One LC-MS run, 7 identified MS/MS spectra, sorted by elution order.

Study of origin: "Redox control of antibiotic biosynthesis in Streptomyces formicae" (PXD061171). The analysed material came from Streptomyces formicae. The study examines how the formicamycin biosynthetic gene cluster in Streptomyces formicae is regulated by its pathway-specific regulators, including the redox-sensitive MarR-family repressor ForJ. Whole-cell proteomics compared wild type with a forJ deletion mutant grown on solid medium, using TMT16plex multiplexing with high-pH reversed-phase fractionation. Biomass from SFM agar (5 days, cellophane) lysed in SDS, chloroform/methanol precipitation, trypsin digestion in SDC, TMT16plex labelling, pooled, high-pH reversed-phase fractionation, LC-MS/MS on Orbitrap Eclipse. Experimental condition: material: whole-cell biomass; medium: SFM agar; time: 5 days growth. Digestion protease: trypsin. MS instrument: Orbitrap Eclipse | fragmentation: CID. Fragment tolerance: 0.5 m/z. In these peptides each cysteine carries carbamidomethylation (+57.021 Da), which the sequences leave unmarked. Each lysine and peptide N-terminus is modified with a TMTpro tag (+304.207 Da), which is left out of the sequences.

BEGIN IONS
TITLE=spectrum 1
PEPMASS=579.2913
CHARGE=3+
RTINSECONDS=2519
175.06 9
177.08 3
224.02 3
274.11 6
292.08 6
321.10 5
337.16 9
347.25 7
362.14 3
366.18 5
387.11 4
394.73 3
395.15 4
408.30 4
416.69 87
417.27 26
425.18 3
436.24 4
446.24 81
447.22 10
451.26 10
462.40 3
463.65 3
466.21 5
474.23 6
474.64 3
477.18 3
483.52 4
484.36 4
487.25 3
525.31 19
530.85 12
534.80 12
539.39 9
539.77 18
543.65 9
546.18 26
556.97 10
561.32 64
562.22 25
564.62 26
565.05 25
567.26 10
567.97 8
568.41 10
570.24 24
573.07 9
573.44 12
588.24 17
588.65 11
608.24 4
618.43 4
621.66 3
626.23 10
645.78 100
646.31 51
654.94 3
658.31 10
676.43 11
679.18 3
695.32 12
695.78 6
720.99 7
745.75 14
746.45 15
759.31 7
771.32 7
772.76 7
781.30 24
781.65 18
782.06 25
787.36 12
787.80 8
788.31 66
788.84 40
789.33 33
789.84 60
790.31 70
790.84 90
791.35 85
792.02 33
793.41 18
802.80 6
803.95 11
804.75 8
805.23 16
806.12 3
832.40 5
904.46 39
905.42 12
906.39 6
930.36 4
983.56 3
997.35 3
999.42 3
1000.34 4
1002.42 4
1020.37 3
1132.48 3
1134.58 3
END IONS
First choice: GYTYDRDDVTAR, probability 99%
Calculated mass: 1734.8498 Da
Precursor error: +1.3 ppm
Bond coverage: 10 of 11
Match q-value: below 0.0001
Species: Streptomyces formicae
Assigned peaks:
175.06	y1
347.25	y3
446.24	y4
561.32	y5
676.43	y6
832.40	y7
416.69	y7^2+
474.23	y8^2+
525.31	b2
626.23	b3
904.46	b5
530.85	b6^2+
588.24	b7^2+
645.78	b8^2+
695.32	b9^2+
745.75	b10^2+
781.30	b11^2+
658.31	y6-H2O
573.44	prec-H2O^3+
447.22	y4 M+1
562.22	y5 M+1
905.42	b5 M+1

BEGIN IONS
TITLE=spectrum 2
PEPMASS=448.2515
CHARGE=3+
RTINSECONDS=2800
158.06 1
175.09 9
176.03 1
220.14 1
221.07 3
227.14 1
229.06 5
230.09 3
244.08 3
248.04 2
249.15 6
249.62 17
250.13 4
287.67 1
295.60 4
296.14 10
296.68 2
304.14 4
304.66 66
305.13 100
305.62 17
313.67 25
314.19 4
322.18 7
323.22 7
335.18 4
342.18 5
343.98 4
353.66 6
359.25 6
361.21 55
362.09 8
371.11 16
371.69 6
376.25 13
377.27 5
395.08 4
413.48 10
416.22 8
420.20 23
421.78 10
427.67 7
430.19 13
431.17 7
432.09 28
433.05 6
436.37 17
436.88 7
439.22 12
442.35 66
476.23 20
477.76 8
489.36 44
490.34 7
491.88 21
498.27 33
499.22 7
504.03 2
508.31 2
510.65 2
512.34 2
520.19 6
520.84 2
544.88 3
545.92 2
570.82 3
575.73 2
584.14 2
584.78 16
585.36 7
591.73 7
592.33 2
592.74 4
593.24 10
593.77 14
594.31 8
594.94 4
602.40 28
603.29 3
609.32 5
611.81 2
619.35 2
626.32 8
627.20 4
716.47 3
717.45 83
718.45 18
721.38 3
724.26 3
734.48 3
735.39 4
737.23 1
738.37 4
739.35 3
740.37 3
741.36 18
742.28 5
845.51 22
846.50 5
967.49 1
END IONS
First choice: ALLDQHGER, probability 99%
Calculated mass: 1341.7326 Da
Precursor error: +0.1 ppm
Bond coverage: 8 of 8
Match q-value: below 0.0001
Species: Streptomyces formicae
Assigned peaks:
175.09	y1
304.14	y2
361.21	y3
498.27	y4
249.62	y4^2+
626.32	y5
313.67	y5^2+
741.36	y6
371.11	y6^2+
967.49	y8
376.25	b1
489.36	b2
602.40	b3
717.45	b4
359.25	b4^2+
845.51	b5
491.88	b6^2+
584.78	b8^2+
304.66	y5-H2O^2+
442.35	prec-H2O^3+
362.09	y3 M+1
377.27	b1 M+1
490.34	b2 M+1
499.22	y4 M+1
603.29	b3 M+1
627.20	y5 M+1
718.45	b4 M+1
742.28	y6 M+1
846.50	b5 M+1

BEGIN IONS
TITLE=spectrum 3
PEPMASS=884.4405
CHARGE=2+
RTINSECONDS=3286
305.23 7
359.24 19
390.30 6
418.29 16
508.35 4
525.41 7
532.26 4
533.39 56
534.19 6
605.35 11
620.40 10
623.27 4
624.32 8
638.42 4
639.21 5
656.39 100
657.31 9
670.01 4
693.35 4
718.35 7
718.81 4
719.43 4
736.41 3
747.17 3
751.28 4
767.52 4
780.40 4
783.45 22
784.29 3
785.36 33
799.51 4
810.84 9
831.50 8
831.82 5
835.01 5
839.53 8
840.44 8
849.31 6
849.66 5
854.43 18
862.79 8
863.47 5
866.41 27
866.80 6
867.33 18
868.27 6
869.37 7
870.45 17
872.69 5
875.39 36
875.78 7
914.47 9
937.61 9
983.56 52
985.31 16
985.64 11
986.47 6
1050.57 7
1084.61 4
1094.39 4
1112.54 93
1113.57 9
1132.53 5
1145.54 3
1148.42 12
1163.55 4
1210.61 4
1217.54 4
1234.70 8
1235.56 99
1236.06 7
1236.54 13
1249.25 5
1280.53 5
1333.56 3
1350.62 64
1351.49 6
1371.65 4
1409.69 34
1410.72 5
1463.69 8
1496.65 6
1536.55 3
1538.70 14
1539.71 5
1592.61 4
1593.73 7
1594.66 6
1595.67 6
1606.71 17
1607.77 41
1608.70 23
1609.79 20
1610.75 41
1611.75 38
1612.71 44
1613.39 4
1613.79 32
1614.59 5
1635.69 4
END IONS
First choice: LDSYAEEPAESPR, probability 99%
Calculated mass: 1766.8647 Da
Precursor error: +1.0 ppm
Bond coverage: 11 of 12
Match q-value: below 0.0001
Species: Streptomyces formicae
Assigned peaks:
359.24	y3
656.39	y6
785.36	y7
914.47	y8
985.31	y9
1148.42	y10
1235.56	y11
1350.62	y12
418.29	b1
533.39	b2
620.40	b3
783.45	b4
854.43	b5
983.56	b6
1112.54	b7
1280.53	b9
1409.69	b10
1496.65	b11
1593.73	b12
638.42	y6-H2O
1217.54	y11-H2O
1333.56	y12-NH3
390.30	a1
875.39	prec-H2O^2+
657.31	y6 M+1
784.29	b4 M+1
1113.57	b7 M+1
1351.49	y12 M+1
1410.72	b10 M+1
1594.66	b12 M+1

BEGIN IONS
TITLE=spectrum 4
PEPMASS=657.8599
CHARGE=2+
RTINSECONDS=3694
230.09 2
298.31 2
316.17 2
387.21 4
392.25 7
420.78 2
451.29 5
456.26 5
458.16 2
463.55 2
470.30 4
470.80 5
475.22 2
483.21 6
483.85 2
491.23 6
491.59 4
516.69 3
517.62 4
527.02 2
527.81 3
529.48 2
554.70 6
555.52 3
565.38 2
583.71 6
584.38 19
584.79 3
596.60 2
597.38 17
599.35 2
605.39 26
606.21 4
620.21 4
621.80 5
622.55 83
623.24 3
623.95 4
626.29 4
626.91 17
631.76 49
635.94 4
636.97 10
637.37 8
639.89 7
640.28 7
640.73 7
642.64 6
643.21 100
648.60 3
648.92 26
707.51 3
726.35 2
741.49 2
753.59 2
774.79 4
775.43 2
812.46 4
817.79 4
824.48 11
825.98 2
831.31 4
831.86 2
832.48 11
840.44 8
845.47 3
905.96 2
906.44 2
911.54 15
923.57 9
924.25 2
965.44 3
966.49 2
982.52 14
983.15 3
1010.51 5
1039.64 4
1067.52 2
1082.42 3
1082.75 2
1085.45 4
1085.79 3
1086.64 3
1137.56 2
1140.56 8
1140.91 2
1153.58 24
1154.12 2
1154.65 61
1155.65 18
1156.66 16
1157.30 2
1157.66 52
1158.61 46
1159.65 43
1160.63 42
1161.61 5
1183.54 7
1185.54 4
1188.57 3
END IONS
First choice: SVYWAAGTR, probability 99%
Calculated mass: 1313.7053 Da
Precursor error: -0.0 ppm
Bond coverage: 7 of 8
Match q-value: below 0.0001
Species: Streptomyces formicae
Assigned peaks:
475.22	y5
824.48	y7
923.57	y8
392.25	b1
491.23	b2
840.44	b4
911.54	b5
982.52	b6
1039.64	b7
1140.56	b8
316.17	y3-NH3
387.21	y4-NH3
812.46	a4
648.92	prec-H2O^2+

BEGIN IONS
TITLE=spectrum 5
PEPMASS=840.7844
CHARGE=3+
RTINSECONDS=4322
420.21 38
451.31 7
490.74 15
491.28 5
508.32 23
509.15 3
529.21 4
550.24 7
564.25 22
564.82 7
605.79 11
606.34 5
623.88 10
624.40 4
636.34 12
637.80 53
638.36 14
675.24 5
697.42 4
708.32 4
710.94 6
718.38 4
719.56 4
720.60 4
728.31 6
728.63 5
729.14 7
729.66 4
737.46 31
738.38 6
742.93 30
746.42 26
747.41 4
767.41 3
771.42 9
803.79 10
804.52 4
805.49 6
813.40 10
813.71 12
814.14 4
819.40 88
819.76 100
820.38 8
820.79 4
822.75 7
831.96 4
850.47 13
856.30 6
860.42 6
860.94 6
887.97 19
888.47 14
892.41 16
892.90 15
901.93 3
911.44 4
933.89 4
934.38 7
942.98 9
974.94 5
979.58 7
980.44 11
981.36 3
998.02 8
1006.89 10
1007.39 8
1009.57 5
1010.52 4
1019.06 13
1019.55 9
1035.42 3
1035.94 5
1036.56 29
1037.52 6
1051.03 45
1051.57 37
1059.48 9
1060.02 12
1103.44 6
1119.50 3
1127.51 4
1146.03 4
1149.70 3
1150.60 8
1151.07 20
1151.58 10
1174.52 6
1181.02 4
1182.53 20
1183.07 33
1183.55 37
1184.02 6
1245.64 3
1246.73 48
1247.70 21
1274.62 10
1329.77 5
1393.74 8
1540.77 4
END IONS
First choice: DPASAPHFM(ox)PIGELTQGK, probability 99%
Calculated mass: 2519.3339 Da
Precursor error: -1.0 ppm
Bond coverage: 13 of 17
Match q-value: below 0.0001
Species: Streptomyces formicae
Assigned peaks:
451.31	y1
508.32	y2
636.34	y3
737.46	y4
850.47	y5
979.58	y6
1036.56	y7
1149.70	y8
1246.73	y9
623.88	y9^2+
1393.74	y10
697.42	y10^2+
1540.77	y11
887.97	y13^2+
1051.03	y17^2+
420.21	b1
746.42	b5
980.44	b7
1127.51	b8
564.25	b8^2+
1274.62	b9
637.80	b9^2+
742.93	b11^2+
892.41	b14^2+
942.98	b15^2+
1006.89	b16^2+
1019.55	y7-NH3
490.74	b7^2+ or y6^2+
771.42	b12^2+ or y11^2+
509.15	y2 M+1
738.38	y4 M+1
747.41	b5 M+1
981.36	b7 M+1
1037.52	y7 M+1
1247.70	y9 M+1

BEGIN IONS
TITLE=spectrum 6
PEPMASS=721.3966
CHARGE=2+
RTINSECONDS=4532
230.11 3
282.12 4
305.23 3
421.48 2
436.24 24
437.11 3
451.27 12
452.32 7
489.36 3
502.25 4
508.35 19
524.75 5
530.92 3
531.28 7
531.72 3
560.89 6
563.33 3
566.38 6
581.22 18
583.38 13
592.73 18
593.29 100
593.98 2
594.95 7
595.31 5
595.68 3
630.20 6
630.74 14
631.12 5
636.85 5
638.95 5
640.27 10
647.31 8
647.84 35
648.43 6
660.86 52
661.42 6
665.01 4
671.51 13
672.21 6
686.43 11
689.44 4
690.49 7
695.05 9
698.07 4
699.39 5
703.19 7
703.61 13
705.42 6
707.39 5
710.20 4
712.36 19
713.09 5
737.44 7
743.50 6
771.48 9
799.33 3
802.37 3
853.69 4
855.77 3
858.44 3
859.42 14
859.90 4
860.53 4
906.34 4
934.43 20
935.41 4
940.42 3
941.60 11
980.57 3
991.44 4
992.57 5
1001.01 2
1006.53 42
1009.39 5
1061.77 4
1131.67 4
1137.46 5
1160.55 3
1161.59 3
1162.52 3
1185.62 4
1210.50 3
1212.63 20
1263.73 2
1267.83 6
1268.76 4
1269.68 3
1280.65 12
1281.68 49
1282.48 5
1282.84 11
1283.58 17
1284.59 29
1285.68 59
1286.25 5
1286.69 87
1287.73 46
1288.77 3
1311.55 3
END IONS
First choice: MFGMYGK, probability 90%
Calculated mass: 1440.7755 Da
Precursor error: +2.2 ppm
Bond coverage: 6 of 6
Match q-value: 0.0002
Species: Streptomyces formicae
Assigned peaks:
451.27	y1
508.35	y2
671.51	y3
802.37	y4
859.42	y5
1006.53	y6
436.24	b1
583.38	b2
640.27	b3
771.48	b4
934.43	b5
991.44	b6
712.36	prec-H2O^2+
437.11	b1 M+1
935.41	b5 M+1

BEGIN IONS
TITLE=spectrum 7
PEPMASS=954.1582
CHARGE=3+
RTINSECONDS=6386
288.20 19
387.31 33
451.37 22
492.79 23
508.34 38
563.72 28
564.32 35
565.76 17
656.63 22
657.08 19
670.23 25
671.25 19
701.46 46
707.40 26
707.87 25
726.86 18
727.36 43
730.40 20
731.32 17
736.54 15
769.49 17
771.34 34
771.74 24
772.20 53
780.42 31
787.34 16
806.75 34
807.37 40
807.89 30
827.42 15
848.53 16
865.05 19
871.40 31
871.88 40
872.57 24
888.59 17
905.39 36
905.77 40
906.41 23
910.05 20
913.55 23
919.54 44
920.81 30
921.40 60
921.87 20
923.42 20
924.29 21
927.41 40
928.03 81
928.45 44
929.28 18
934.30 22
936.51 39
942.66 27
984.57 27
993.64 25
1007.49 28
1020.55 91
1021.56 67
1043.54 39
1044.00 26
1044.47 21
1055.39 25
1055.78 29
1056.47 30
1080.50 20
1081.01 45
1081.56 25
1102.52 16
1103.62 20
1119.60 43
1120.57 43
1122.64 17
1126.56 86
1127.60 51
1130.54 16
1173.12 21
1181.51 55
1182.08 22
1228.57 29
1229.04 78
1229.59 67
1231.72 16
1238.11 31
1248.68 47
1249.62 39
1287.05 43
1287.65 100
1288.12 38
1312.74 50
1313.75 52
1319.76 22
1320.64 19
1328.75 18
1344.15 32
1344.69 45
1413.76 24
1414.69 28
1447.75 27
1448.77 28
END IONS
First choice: FQEAFGAAWTGAAEVDGFNSLVLR, probability 99%
Calculated mass: 2859.4516 Da
Precursor error: +0.4 ppm
Bond coverage: 17 of 23
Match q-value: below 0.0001
Species: Streptomyces formicae
Assigned peaks:
288.20	y2
387.31	y3
701.46	y6
848.53	y7
905.39	y8
1020.55	y9
1119.60	y10
1248.68	y11
1319.76	y12
1447.75	y14
780.42	b4
927.41	b5
984.57	b6
1126.56	b8
1312.74	b9
1413.76	b10
771.34	b12^2+
807.37	b13^2+
871.88	b14^2+
921.40	b15^2+
1081.01	b18^2+
1181.51	b20^2+
1287.05	b22^2+
1344.15	b23^2+
1228.57	b21-H2O^2+
1021.56	y9 M+1
1127.60	b8 M+1
1249.62	y11 M+1
1320.64	y12 M+1
1448.77	y14 M+1